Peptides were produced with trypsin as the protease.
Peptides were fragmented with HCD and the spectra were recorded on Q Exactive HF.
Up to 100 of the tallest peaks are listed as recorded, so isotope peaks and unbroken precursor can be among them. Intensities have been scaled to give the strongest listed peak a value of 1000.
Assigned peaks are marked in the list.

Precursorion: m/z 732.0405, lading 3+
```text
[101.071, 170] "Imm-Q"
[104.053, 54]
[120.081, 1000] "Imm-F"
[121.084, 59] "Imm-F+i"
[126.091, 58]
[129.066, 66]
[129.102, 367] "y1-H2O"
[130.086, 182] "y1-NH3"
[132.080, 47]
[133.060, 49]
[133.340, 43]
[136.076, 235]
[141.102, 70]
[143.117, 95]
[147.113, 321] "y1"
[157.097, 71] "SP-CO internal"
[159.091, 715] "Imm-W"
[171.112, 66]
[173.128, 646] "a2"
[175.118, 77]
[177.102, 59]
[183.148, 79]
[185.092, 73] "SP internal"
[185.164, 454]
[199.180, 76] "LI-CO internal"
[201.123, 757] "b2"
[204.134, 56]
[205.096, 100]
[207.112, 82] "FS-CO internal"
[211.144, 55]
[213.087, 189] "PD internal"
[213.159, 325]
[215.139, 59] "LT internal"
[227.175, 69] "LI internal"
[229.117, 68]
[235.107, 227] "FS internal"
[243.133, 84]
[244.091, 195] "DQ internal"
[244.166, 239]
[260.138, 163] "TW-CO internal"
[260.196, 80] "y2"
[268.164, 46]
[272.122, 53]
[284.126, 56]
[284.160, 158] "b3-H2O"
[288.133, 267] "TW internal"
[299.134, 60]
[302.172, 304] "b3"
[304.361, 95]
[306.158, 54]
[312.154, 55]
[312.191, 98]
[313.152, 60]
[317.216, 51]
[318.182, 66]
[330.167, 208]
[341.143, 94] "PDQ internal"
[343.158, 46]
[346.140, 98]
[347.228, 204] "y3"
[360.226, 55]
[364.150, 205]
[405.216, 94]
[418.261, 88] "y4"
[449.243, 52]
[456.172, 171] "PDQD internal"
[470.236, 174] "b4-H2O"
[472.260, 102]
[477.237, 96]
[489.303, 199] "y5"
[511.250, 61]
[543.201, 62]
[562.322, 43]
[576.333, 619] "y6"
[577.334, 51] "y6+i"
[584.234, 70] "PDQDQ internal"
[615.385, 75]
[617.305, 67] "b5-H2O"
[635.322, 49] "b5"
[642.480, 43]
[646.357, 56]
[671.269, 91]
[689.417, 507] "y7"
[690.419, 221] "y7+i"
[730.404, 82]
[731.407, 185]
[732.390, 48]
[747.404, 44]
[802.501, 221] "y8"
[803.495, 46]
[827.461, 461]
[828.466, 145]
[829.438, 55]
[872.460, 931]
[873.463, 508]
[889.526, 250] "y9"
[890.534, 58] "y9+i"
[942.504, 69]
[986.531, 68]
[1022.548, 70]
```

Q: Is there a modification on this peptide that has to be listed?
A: No.

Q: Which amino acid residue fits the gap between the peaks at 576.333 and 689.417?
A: The residue mass of leucine or isoleucine (L/I) is 113.084, which matches the gap of 113.084.

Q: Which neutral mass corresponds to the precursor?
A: The calculation (m/z − 1.00728) × 3 returns 2193.100 Da.

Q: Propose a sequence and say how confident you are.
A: SLTWFSPDQDQSLISAASLK (confidence 99%)